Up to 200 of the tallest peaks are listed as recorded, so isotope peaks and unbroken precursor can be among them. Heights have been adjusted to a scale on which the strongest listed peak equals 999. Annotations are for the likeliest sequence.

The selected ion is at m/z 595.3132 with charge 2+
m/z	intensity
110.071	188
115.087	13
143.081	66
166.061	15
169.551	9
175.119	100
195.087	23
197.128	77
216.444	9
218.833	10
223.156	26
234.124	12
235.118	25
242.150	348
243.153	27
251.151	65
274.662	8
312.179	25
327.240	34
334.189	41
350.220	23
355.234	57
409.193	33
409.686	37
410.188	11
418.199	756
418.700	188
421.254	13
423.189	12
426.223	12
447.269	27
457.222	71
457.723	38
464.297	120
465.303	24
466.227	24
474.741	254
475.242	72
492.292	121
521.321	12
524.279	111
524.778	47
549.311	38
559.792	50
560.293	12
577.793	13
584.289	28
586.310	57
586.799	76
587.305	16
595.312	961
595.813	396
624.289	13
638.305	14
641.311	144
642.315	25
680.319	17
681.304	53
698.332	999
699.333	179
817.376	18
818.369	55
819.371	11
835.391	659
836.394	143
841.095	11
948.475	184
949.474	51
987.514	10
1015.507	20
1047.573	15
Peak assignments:
175.119 y1
312.179 y2
426.223 y3
584.289 y5
641.311 y6
698.332 y7
835.391 y8
418.199 y8 2+
948.475 y9
474.741 y9 2+
524.279 y10 2+
559.792 y11 2+
143.081 b2
242.150 b3
355.234 b4
492.292 b5
549.311 b6
1015.507 b11
409.193 y3-NH3
624.289 y6-NH3
680.319 y7-H2O
681.304 y7-NH3
817.376 y8-H2O
818.369 y8-NH3
409.686 y8-NH3 2+
466.227 y9-NH3 2+
115.087 a2
327.240 a4
464.297 a5
521.321 a6
987.514 a11
586.310 prec-H2O 2+
586.799 prec-NH3 2+
595.312 prec 2+
195.087 int(HG)
223.156 int(LH-CO)
251.151 int(LH)
350.220 int(VLH)
421.254 int(AVLH)
110.071 imm. H
243.153 b3 13C
410.188 y8-NH3 2+ 13C
418.700 y8 2+ 13C
465.303 a5 13C
475.242 y9 2+ 13C
524.778 y10 2+ 13C
560.293 y11 2+ 13C
587.305 prec-NH3 2+ 13C
595.813 prec 2+ 13C
642.315 y6 13C
699.333 y7 13C
819.371 y8-NH3 13C
836.394 y8 13C
949.474 y9 13C
Match: AAVLHGGGTNHR, very strong
Elemental formula: C49H80N20O15
Calculated mass: 1188.6112 Da
Share of listed intensity explained: 95%
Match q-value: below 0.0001
Precursor neutral mass: 1188.612 Da

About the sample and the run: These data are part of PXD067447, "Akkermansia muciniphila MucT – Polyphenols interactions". The sample derives from Akkermansia muciniphila ATCC BAA-835. The sample: strain: MucT (ATCC BAA-835); material: cells; medium: basal medium; treatment: vehicle control; time: 12 h. The peptides come from proteins digested with trypsin. For these measurements the instrument was Orbitrap Exploris 480 and fragmentation was done by HCD.